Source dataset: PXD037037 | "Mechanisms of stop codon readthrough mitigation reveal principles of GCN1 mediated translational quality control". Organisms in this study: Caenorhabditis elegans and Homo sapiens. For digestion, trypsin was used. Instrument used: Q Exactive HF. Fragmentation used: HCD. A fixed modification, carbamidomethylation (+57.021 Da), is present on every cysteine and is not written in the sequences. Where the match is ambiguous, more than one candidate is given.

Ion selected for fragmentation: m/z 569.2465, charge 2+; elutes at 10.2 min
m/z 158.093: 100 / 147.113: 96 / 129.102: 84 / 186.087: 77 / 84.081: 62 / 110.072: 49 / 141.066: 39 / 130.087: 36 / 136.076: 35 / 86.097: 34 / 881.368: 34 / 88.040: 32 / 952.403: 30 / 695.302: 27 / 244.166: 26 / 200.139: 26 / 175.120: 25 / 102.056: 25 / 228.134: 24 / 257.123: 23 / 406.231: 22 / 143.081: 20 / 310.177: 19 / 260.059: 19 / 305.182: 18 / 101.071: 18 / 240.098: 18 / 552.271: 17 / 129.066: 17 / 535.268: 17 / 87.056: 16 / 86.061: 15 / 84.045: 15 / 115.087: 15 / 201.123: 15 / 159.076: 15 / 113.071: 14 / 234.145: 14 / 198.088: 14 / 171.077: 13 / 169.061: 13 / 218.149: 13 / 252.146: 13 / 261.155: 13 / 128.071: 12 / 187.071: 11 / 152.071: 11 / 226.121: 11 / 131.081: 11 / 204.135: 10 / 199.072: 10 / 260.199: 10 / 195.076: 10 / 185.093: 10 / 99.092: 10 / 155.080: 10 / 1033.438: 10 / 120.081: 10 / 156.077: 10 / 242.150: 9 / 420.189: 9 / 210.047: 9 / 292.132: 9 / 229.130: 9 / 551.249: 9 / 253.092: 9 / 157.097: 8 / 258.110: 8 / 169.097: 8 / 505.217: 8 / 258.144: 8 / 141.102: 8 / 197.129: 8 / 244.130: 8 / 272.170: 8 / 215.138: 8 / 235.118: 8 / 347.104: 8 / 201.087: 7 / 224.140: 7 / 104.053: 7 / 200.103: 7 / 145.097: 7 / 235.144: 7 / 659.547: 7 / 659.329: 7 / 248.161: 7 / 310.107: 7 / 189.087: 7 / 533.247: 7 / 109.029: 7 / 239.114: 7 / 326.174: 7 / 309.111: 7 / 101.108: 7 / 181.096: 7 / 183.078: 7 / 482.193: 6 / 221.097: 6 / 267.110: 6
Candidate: NAAGECETSAK
How sure: very high, 99%
Intensity explained: 47%; Backbone bonds with an ion: 8 of 10; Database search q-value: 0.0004; Protein: Muscle M-line assembly protein unc-89 (unc-89, O01761); Residues: 2249-2259
Fragment matches: y1+ +K at 147.113; y2+ +A at 218.149; y3+ +S at 305.182; y4+ +T at 406.231; y5+ +E at 535.268; y6+ +C at 695.302; y8+ +GE at 881.368; y9+ +A at 952.403; b2+ +NA at 186.087; b3+ +A at 257.123; y1-H2O+ at 129.102; y1-NH3+ at 130.087; y2-H2O+ at 200.139; y2-NH3+ at 201.123; b2-NH3+ at 169.061; b3-H2O+ at 239.114; b3-NH3+ at 240.098; a1+ at 87.056; a2+ at 158.093; a3+ at 229.130; int. AAG at 200.103; int. AGE at 258.110; int. GEC at 347.104; imm(E-H2O) at 84.045; imm(K-NH3) at 84.081; imm(K) at 101.108; imm(E) at 102.056